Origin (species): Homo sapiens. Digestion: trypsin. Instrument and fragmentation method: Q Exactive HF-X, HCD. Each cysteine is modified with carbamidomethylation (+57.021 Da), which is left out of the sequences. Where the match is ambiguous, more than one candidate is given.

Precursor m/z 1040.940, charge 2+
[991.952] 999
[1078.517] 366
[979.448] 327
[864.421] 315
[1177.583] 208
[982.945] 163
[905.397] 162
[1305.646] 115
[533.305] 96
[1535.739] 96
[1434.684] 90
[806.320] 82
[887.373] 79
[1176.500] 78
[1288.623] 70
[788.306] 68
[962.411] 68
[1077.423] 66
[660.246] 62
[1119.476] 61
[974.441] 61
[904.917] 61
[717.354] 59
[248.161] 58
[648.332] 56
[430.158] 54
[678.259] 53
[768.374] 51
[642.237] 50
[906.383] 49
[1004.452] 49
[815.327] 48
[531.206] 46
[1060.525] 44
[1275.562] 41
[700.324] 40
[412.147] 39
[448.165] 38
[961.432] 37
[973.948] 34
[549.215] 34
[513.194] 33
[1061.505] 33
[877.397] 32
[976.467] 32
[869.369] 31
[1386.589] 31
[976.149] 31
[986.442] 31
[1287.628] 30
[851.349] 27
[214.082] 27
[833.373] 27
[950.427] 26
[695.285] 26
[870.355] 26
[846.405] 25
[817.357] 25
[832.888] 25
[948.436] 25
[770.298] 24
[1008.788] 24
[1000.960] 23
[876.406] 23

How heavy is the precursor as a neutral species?
Taking the proton mass 1.00728 off the m/z and then multiplying by 2 gives 2079.865 Da.

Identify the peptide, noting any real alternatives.
SSGSETEQVVDFS[Phospho]DRETK
Match confidence: high, 99%

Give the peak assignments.
248.161 → y2
533.305 → y4
648.332 → y5
815.327 → y6
962.411 → y7
1077.423 → y8
1176.500 → y9
1275.562 → y10
817.357 → y13^2
448.165 → b5
549.215 → b6
678.259 → b7
806.320 → b8
905.397 → b9
1004.452 → b10
1119.476 → b11
717.354 → y6-98
864.421 → y7-98
979.448 → y8-98
1078.517 → y9-98
1177.583 → y10-98
1305.646 → y11-98
1386.589 → y11-17
1434.684 → y12-98
1535.739 → y13-98
768.374 → y13-98^2
832.888 → y14-98^2
876.406 → y15-98^2
904.917 → y16-98^2
948.436 → y17-98^2
214.082 → b3-18
430.158 → b5-18
531.206 → b6-18
660.246 → b7-18
788.306 → b8-18
887.373 → b9-18
986.442 → b10-18
991.952 → precursor-98^2

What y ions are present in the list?
y2, y4, y5, y6, y7, y8, y9, y10 and y13.

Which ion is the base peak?
m/z 991.952 is precursor-98^2: the whole peptide after loss of phosphoric acid.

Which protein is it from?
Histone acetyltransferase KAT7 (KAT7, O95251), residues 99 to 116.

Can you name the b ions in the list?
b5, b6, b7, b8, b9, b10 and b11.